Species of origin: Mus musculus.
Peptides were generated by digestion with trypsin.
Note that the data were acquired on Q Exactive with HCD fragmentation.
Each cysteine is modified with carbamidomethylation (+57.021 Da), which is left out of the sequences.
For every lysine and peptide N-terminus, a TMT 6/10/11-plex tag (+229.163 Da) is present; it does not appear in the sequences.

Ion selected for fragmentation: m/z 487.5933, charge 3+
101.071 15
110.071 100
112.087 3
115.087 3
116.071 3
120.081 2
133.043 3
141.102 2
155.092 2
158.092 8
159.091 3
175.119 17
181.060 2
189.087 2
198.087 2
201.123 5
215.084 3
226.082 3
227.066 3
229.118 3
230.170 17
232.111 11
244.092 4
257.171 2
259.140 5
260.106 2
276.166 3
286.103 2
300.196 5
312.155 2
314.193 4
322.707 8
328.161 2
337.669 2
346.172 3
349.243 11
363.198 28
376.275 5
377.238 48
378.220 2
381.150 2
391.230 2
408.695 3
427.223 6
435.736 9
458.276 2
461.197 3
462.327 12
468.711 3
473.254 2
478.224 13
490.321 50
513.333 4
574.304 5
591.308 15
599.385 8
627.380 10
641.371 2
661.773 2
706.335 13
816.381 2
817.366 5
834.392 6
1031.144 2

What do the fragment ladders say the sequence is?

The precursor, m/z 487.5933 with charge state 3+, has neutral mass 1459.758 Da.

The y ions, taken from the C-terminus, build up from water plus a proton (19.018):
y1 175.119: +156.101 = R
y2 276.166: +101.047 = T
y3 363.198: +87.032 = S
y4 478.224: +115.026 = D
y5 591.308: +113.084 = L/I
y6 706.335: +115.027 = D
y7 834.392: +128.057 = Q
Remaining mass between the last y ion and MH+: 626.37 = a gap (residues unknown)

Stepping through the b ions from the N-terminus, beginning from a proton (1.007):
b1 377.238: +376.231 = F with the terminal +229.16
b2 490.321: +113.083 = L/I
b3 627.380: +137.059 = H

The peptide that matches is FLHQDIDSTR, with a calculated mass of 1459.762 Da. The steps do not tell L from I, so the letters chosen there are not shown by the ladders.

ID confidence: 99%
What each peak is:
m/z 101.071: imm Q
m/z 110.071: imm H
m/z 112.087: imm R-17
m/z 120.081: imm F
m/z 158.092: y1-17
m/z 175.119: y1
m/z 189.087: int(ST)
m/z 201.123: int(DI-28)
m/z 229.118: int(DI)
m/z 230.170: cleaved tag
m/z 244.092: int(QD)
m/z 259.140: y2-17
m/z 276.166: y2
m/z 314.193: b3(2+)
m/z 346.172: y3-17
m/z 349.243: a1
m/z 363.198: y3
m/z 377.238: b1
m/z 378.220: b4(2+)
m/z 381.150: int(HQD)
m/z 408.695: y7-18(2+)
m/z 427.223: b5-17(2+)
m/z 435.736: b5(2+)
m/z 461.197: y4-17
m/z 462.327: a2
m/z 478.224: y4
m/z 490.321: b2
m/z 591.308: y5
m/z 599.385: a3
m/z 627.380: b3
m/z 706.335: y6
m/z 816.381: y7-18
m/z 817.366: y7-17
m/z 834.392: y7